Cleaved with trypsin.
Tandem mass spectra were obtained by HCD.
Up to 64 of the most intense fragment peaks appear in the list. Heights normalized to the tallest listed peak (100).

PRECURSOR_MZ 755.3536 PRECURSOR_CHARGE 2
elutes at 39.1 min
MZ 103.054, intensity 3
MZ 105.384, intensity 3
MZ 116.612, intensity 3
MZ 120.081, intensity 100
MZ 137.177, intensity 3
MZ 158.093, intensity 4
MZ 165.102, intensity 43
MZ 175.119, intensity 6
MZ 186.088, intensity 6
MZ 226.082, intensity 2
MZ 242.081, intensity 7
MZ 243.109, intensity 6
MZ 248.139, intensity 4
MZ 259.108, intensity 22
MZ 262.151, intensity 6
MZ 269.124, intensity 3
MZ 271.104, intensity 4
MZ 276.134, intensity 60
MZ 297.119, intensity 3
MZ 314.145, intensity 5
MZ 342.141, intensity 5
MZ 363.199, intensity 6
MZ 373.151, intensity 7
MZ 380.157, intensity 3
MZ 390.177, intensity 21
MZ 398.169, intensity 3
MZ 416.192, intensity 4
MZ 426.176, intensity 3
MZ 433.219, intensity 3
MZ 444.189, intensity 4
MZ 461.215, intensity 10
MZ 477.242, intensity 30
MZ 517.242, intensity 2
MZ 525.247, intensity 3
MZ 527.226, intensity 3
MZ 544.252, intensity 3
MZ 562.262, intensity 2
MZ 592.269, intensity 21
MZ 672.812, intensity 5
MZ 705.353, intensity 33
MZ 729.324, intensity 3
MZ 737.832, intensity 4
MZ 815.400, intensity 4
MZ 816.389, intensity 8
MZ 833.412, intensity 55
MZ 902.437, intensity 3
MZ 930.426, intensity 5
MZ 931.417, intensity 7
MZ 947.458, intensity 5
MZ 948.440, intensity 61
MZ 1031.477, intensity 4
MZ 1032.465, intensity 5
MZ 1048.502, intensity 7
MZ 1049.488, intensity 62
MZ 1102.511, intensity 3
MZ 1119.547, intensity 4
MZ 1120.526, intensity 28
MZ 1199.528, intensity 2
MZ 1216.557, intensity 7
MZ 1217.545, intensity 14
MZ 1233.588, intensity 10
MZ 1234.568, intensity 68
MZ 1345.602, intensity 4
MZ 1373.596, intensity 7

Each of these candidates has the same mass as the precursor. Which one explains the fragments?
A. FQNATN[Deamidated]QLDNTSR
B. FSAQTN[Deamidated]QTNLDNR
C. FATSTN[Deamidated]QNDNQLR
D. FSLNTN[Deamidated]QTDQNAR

A, which is FQNATN[Deamidated]QLDNTSR.

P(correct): 99%
Explained peaks: {"120.081": "imm. F", "158.093": "y1-NH3", "175.119": "y1", "186.088": "internal NA", "243.109": "internal QN", "248.139": "a2", "259.108": "b2-NH3", "262.151": "y2", "276.134": "b2", "314.145": "internal QNA", "363.199": "y3", "373.151": "b3-NH3", "390.177": "b3", "433.219": "a4", "444.189": "b4-NH3", "461.215": "b4", "477.242": "y4", "525.247": "y9++", "544.252": "b5-H2O", "562.262": "b5", "592.269": "y5", "672.812": "y12-H2O++", "705.353": "y6", "815.400": "y7-H2O", "816.389": "y7-NH3", "833.412": "y7", "930.426": "y8-H2O", "931.417": "y8-NH3", "948.440": "y8", "1031.477": "y9-H2O", "1032.465": "y9-NH3", "1049.488": "y9", "1102.511": "y10-H2O", "1120.526": "y10", "1216.557": "y11-H2O", "1217.545": "y11-NH3", "1234.568": "y11", "1345.602": "y12-NH3"}